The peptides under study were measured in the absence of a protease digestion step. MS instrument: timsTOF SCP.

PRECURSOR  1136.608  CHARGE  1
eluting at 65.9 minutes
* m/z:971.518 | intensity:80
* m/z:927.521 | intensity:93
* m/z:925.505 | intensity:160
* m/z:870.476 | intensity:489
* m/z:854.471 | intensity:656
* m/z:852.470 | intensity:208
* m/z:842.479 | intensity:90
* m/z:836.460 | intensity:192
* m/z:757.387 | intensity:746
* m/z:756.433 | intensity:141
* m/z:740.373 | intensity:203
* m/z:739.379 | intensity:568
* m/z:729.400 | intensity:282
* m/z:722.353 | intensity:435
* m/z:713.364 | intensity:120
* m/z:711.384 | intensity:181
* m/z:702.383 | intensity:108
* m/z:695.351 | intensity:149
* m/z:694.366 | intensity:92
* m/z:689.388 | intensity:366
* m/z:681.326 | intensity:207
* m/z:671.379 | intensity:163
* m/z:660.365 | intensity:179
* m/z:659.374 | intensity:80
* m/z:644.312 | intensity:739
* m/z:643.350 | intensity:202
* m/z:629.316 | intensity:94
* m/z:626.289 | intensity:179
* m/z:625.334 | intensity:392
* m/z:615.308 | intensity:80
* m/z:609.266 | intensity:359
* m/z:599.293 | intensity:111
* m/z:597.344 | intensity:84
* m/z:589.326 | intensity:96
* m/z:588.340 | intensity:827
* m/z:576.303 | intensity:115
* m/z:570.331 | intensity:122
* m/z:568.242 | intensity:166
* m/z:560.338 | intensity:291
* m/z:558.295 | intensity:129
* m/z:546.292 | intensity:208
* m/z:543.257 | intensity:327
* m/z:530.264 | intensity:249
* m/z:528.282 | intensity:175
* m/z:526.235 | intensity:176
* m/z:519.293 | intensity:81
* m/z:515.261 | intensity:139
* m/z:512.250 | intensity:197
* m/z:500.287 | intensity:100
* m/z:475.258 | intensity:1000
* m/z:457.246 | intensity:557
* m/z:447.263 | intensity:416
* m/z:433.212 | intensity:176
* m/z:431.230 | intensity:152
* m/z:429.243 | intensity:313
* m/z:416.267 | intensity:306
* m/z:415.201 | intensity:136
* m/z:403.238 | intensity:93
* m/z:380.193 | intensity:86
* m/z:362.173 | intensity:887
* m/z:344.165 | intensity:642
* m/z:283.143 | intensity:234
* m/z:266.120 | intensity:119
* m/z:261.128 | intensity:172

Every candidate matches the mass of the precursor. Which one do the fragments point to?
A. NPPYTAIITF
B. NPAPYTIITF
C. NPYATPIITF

B; NPAPYTIITF.

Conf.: 0.99
Fragment annotation: 854.471 -> y7 | 925.505 -> y8 | 283.143 -> b3 | 380.193 -> b4 | 543.257 -> b5 | 644.312 -> b6 | 757.387 -> b7 | 870.476 -> b8 | 971.518 -> b9 | 836.460 -> y7-H2O | 526.235 -> b5-NH3 | 626.289 -> b6-H2O | 739.379 -> b7-H2O | 740.373 -> b7-NH3 | 852.470 -> b8-H2O | 515.261 -> a5 | 729.400 -> a7 | 842.479 -> a8 | 344.165 -> PYT-H2O internal | 362.173 -> PYT internal | 433.212 -> APYT internal | 475.258 -> PYTI internal | 530.264 -> PAPYT internal | 588.340 -> PYTII internal | 643.350 -> PAPYTI internal | 689.388 -> PYTIIT internal